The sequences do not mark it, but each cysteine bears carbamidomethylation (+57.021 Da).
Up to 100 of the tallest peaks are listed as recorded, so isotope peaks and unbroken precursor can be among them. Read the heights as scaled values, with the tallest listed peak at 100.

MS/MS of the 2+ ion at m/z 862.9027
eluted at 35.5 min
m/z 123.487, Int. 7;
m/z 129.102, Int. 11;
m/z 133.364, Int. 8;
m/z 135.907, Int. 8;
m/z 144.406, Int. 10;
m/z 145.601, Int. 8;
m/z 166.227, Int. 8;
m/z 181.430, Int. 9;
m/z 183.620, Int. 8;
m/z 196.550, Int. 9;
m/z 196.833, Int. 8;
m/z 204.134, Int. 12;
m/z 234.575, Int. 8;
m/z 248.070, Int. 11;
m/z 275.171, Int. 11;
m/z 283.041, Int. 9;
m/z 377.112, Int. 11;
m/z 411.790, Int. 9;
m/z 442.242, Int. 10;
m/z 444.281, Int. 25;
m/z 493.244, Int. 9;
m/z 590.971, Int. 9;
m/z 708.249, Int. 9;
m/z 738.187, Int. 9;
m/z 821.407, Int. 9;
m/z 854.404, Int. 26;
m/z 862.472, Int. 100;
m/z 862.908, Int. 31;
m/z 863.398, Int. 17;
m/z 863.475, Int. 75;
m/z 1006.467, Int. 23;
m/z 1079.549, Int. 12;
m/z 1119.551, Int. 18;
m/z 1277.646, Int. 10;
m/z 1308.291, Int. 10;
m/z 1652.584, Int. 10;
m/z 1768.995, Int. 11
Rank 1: CSETKLDAITTDDAGK [0.90]
PTMs: only the fixed ones
Molecular formula: C69H117N19O30S
Error: -1.5 ppm
Explained intensity: 19%
Protein: Hemopexin (hpxb, A0A671UCQ0)
Protein positions: 246-261
Protein's organism: Sparus aurata
Annotated peaks: 862.908 -> p++ | 1006.467 -> y10 | 204.134 -> y2 | 129.102 -> y1-H2O | 248.070 -> b2 | 275.171 -> y3 | 377.112 -> b3

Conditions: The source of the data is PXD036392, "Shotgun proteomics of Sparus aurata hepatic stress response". The sample was obtained from Sparus aurata. The sample: material: liver; trial: net handling; time: 45 days. Proteins were digested with trypsin. Run on Q Exactive.